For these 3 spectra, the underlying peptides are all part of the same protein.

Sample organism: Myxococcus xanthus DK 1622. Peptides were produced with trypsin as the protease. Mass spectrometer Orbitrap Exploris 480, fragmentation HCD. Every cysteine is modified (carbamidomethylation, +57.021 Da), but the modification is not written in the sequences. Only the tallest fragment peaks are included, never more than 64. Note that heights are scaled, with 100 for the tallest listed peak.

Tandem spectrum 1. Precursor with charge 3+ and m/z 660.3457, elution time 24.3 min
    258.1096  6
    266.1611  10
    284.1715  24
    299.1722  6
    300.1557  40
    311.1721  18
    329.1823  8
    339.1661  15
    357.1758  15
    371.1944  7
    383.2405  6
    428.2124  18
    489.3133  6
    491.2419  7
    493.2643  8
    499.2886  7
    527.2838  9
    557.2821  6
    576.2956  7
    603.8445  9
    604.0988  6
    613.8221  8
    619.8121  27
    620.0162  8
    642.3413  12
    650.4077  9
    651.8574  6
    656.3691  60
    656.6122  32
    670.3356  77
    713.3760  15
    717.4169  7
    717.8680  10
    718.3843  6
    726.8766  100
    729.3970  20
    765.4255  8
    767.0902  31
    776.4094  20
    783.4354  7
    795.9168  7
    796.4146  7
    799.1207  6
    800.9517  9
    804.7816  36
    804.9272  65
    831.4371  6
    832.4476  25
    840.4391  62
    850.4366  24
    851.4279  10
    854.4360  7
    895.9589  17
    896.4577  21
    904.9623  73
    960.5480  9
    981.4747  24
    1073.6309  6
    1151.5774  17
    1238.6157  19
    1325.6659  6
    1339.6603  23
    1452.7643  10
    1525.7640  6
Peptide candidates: {"AVEAGVITSGIMHACVVHK": 0.99}
Assigned peaks:
    258.1096  6 (internal EAG)
    266.1611  10 (y2-18)
    284.1715  24 (y2)
    299.1722  6 (unknown)
    300.1557  40 (b3)
    311.1721  18 (unknown)
    329.1823  8 (unknown)
    339.1661  15 (unknown)
    357.1758  15 (internal VEAG)
    371.1944  7 (b4)
    383.2405  6 (y3)
    428.2124  18 (b5)
    489.3133  6 (unknown)
    491.2419  7 (y8^2)
    493.2643  8 (unknown)
    499.2886  7 (a6)
    527.2838  9 (b6)
    557.2821  6 (unknown)
    576.2956  7 (y10^2)
    603.8445  9 (unknown)
    604.0988  6 (unknown)
    613.8221  8 (unknown)
    619.8121  27 (y11^2)
    620.0162  8 (unknown)
    642.3413  12 (y5)
    650.4077  9 (unknown)
    651.8574  6 (unknown)
    656.3691  60 (unknown)
    656.6122  32 (unknown)
    670.3356  77 (y12^2)
    713.3760  15 (y6)
    717.4169  7 (unknown)
    717.8680  10 (y13-18^2)
    718.3843  6 (unknown)
    726.8766  100 (y13^2)
    729.3970  20 (unknown)
    765.4255  8 (unknown)
    767.0902  31 (unknown)
    776.4094  20 (y14^2)
    783.4354  7 (unknown)
    795.9168  7 (y15-18^2)
    796.4146  7 (y15-17^2)
    799.1207  6 (unknown)
    800.9517  9 (unknown)
    804.7816  36 (unknown)
    804.9272  65 (y15^2)
    831.4371  6 (y16-18^2)
    832.4476  25 (unknown)
    840.4391  62 (y16^2)
    850.4366  24 (y7)
    851.4279  10 (unknown)
    854.4360  7 (unknown)
    895.9589  17 (y17-18^2)
    896.4577  21 (y17-17^2)
    904.9623  73 (y17^2)
    960.5480  9 (unknown)
    981.4747  24 (y8)
    1073.6309  6 (unknown)
    1151.5774  17 (y10)
    1238.6157  19 (y11)
    1325.6659  6 (unknown)
    1339.6603  23 (y12)
    1452.7643  10 (unknown)
    1525.7640  6 (unknown)

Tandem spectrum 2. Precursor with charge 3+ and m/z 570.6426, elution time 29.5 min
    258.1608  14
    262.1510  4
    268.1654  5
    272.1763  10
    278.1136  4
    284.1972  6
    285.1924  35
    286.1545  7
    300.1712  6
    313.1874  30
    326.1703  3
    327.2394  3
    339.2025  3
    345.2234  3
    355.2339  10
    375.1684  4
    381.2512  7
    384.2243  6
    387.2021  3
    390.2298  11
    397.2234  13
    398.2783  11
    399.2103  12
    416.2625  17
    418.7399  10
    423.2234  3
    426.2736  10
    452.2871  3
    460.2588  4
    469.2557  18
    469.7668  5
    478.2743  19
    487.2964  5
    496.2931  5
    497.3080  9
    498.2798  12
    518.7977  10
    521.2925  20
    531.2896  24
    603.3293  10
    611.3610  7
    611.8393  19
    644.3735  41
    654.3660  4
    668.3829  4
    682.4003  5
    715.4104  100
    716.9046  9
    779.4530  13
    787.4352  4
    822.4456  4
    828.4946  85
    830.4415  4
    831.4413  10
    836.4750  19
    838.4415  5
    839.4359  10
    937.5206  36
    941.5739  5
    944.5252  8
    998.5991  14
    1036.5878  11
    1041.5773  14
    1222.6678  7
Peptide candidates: {"GGYPIWVTGPALVHSR": 0.99}
Assigned peaks:
    258.1608  14 (unknown)
    262.1510  4 (y2)
    268.1654  5 (unknown)
    272.1763  10 (unknown)
    278.1136  4 (b3)
    284.1972  6 (internal ALV)
    285.1924  35 (unknown)
    286.1545  7 (unknown)
    300.1712  6 (unknown)
    313.1874  30 (unknown)
    326.1703  3 (unknown)
    327.2394  3 (unknown)
    339.2025  3 (internal GPAL)
    345.2234  3 (unknown)
    355.2339  10 (unknown)
    375.1684  4 (b4)
    381.2512  7 (internal PALV)
    384.2243  6 (unknown)
    387.2021  3 (internal WVT)
    390.2298  11 (y7^2)
    397.2234  13 (internal PIW)
    398.2783  11 (unknown)
    399.2103  12 (y3)
    416.2625  17 (unknown)
    418.7399  10 (y8^2)
    423.2234  3 (unknown)
    426.2736  10 (unknown)
    452.2871  3 (unknown)
    460.2588  4 (y9-18^2)
    469.2557  18 (unknown)
    469.7668  5 (unknown)
    478.2743  19 (y13^3)
    487.2964  5 (unknown)
    496.2931  5 (internal PIWV)
    497.3080  9 (unknown)
    498.2798  12 (y4)
    518.7977  10 (y10^2)
    521.2925  20 (unknown)
    531.2896  24 (unknown)
    603.3293  10 (y11-17^2)
    611.3610  7 (y5)
    611.8393  19 (y11^2)
    644.3735  41 (unknown)
    654.3660  4 (unknown)
    668.3829  4 (y12^2)
    682.4003  5 (y6)
    715.4104  100 (unknown)
    716.9046  9 (y13^2)
    779.4530  13 (y7)
    787.4352  4 (unknown)
    822.4456  4 (unknown)
    828.4946  85 (unknown)
    830.4415  4 (unknown)
    831.4413  10 (unknown)
    836.4750  19 (y8)
    838.4415  5 (unknown)
    839.4359  10 (unknown)
    937.5206  36 (y9)
    941.5739  5 (unknown)
    944.5252  8 (unknown)
    998.5991  14 (unknown)
    1036.5878  11 (y10)
    1041.5773  14 (unknown)
    1222.6678  7 (y11)
Likely also present: AAGLLALDAAVR/2 at m/z 570.84, with b4 = 313.1874, y3 = 345.2234, y4 = 416.2625, b5 = 426.2736, b6 = 497.3080, y5 = 531.2896, y6 = 644.3735, y7 = 715.4104, y8 = 828.4946, y9 = 941.5739, y10 = 998.5991

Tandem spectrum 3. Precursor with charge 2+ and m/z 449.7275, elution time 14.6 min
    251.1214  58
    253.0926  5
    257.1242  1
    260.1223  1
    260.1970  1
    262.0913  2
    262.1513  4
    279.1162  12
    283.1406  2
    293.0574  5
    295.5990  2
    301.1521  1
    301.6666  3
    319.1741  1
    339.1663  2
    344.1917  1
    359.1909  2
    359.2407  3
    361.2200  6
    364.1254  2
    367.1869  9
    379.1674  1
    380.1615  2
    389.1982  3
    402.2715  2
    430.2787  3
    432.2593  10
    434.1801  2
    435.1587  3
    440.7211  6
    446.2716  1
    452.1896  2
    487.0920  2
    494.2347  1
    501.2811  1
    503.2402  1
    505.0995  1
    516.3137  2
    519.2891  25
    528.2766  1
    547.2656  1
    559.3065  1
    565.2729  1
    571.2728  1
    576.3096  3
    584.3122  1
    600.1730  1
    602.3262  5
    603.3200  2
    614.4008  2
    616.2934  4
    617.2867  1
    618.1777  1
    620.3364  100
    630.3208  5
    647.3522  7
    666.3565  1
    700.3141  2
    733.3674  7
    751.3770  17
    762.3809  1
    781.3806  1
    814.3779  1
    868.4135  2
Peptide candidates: {"FMTSAVSR": 0.99}
Assigned peaks:
    251.1214  58 (a2)
    253.0926  5 (unknown)
    257.1242  1 (unknown)
    260.1223  1 (internal TSA)
    260.1970  1 (unknown)
    262.0913  2 (unknown)
    262.1513  4 (y2)
    279.1162  12 (b2)
    283.1406  2 (unknown)
    293.0574  5 (unknown)
    295.5990  2 (unknown)
    301.1521  1 (unknown)
    301.6666  3 (y6-18^2)
    319.1741  1 (unknown)
    339.1663  2 (unknown)
    344.1917  1 (y3-17)
    359.1909  2 (internal TSAV)
    359.2407  3 (unknown)
    361.2200  6 (y3)
    364.1254  2 (unknown)
    367.1869  9 (y7-18^2)
    379.1674  1 (unknown)
    380.1615  2 (b3)
    389.1982  3 (unknown)
    402.2715  2 (unknown)
    430.2787  3 (unknown)
    432.2593  10 (y4)
    434.1801  2 (unknown)
    435.1587  3 (unknown)
    440.7211  6 (precursor-18^2)
    446.2716  1 (unknown)
    452.1896  2 (unknown)
    487.0920  2 (unknown)
    494.2347  1 (unknown)
    501.2811  1 (y5-18)
    503.2402  1 (unknown)
    505.0995  1 (unknown)
    516.3137  2 (unknown)
    519.2891  25 (y5)
    528.2766  1 (unknown)
    547.2656  1 (unknown)
    559.3065  1 (unknown)
    565.2729  1 (unknown)
    571.2728  1 (unknown)
    576.3096  3 (unknown)
    584.3122  1 (unknown)
    600.1730  1 (unknown)
    602.3262  5 (y6-18)
    603.3200  2 (unknown)
    614.4008  2 (unknown)
    616.2934  4 (unknown)
    617.2867  1 (unknown)
    618.1777  1 (unknown)
    620.3364  100 (y6)
    630.3208  5 (unknown)
    647.3522  7 (unknown)
    666.3565  1 (unknown)
    700.3141  2 (unknown)
    733.3674  7 (y7-18)
    751.3770  17 (y7)
    762.3809  1 (unknown)
    781.3806  1 (unknown)
    814.3779  1 (unknown)
    868.4135  2 (unknown)

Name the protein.
LOR/SDH bifunctional enzyme conserved domain-containing protein (MXAN_0421, Q1DF81).

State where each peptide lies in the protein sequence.
FMTSAVSR (114-121), GGYPIWVTGPALVHSR (141-156), AVEAGVITSGIMHACVVHK (225-243).

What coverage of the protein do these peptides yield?
43 of 371 residues covered (12%).